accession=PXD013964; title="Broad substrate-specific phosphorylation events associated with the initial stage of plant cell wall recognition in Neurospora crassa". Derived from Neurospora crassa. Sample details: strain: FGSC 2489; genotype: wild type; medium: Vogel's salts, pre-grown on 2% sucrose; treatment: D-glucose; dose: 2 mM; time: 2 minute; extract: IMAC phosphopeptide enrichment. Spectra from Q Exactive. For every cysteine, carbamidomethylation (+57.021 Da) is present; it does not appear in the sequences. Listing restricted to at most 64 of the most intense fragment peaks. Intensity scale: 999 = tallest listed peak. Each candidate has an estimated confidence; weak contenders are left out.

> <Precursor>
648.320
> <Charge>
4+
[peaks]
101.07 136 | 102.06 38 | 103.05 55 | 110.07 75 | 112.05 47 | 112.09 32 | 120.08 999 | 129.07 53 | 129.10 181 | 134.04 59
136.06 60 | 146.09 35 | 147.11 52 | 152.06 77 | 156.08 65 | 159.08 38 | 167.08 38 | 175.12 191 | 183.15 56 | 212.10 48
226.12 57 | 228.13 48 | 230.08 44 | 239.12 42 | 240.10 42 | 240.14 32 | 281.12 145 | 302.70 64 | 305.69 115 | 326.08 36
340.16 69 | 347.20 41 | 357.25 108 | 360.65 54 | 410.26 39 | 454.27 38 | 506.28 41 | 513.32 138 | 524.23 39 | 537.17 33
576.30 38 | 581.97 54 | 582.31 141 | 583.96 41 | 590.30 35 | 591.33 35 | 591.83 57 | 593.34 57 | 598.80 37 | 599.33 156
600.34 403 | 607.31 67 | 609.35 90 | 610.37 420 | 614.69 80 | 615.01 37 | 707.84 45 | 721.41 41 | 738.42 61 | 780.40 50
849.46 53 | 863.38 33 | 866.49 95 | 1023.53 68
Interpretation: unidentified